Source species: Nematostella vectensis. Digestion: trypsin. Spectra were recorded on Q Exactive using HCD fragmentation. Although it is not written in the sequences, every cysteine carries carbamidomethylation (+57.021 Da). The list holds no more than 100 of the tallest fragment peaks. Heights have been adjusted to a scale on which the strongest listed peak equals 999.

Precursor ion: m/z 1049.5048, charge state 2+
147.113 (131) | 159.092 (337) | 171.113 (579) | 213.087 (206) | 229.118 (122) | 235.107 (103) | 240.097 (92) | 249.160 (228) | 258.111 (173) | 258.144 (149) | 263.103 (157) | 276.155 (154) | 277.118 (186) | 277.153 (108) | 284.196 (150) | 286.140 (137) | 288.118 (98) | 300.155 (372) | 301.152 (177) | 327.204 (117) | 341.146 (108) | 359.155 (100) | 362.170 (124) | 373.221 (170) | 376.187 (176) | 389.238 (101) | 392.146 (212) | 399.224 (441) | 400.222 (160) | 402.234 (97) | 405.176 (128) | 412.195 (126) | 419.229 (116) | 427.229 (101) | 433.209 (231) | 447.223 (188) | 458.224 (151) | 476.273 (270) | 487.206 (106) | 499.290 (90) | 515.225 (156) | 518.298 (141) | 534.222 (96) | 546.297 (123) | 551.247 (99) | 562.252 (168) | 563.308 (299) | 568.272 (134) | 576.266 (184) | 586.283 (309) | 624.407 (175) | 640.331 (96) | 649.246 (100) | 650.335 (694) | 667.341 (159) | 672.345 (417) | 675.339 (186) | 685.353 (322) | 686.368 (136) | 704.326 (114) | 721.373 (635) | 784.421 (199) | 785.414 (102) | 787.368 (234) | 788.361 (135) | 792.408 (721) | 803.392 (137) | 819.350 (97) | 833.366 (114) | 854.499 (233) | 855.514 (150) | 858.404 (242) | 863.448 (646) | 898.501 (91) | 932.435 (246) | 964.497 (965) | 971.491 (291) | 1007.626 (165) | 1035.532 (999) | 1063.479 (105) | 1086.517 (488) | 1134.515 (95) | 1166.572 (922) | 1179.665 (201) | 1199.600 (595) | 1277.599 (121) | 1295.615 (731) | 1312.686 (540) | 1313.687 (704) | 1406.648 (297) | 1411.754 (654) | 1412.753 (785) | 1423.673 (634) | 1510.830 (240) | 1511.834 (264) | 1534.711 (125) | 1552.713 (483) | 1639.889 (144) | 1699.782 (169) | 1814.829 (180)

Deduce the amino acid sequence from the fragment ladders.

The 2+ precursor ion, m/z 1049.5048, has neutral mass 2096.995 Da.

y ladder, starting at 19.018 for water plus a proton, read from the C-terminus:
y1 147.113: +128.095 = K
y2 276.155: +129.042 = E
y3 389.238: +113.083 = L/I
y4 476.273: +87.035 = S
y5 563.308: +87.035 = S
y6 650.335: +87.027 = S
y7 721.373: +71.038 = A
y8 792.408: +71.035 = A
y9 863.448: +71.040 = A
y10 964.497: +101.049 = T
y11 1035.532: +71.035 = A
y12 1166.572: +131.040 = M
y13 1295.615: +129.043 = E
y14 1423.673: +128.058 = Q
y15 1552.713: +129.040 = E
y16 1699.782: +147.069 = F
From the final y ion to the full peptide (MH+): 398.22 = a stretch that the mass alone does not identify

Here is the b series, read from the N-terminus and starting from a proton (1.007):
b2 171.113: +170.106 = tentatively A + V, or G + L/I, order unknown
b3 284.196: +113.083 = L/I
b4 399.224: +115.028 = D
b5 546.297: +147.073 = F
b6 675.339: +129.042 = E
b7 803.392: +128.053 = Q
b8 932.435: +129.043 = E
b9 1063.479: +131.044 = M
b10 1134.515: +71.036 = A

That gives [gap 170.106]LDFEQEMATAAASSSLEK; these steps do not settle the rest. Leu and Ile weigh the same, so both are written L.

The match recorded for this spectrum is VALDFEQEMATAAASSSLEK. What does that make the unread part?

170.106: VA, 170.106 by calculation
The peptide's calculated mass is 2096.994 Da.

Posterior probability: 99%
Annotated peaks: y11 = 1035.532; y10 = 964.497; y12 = 1166.572; y13 = 1295.615; y8 = 792.408; y6 = 650.335; y9 = 863.448; y7 = 721.373; y14 = 1423.673; b2 = 171.113; y15 = 1552.713; b4 = 399.224; int ALD = 300.155; y5 = 563.308; y14-NH3 = 1406.648; y4 = 476.273; b8 = 932.435; int DFE = 392.146; int ALDF = 447.223; int FE = 277.118; b6 = 675.339; y17 = 1814.829; int AAAS = 301.152; int LDF = 376.187; int EQ = 258.111; y16 = 1699.782; int DF = 263.103; y2 = 276.155; b3 = 284.196; y2-H2O = 258.144; a5 = 518.298; b7 = 803.392; y1 = 147.113; int FEQ = 405.176; y15-H2O = 1534.711; b5 = 546.297; int LD = 229.118; y13-H2O = 1277.599; b9 = 1063.479; int DF-CO = 235.107; y3 = 389.238; int FEQE = 534.222; b10 = 1134.515; int EQ-H2O = 240.097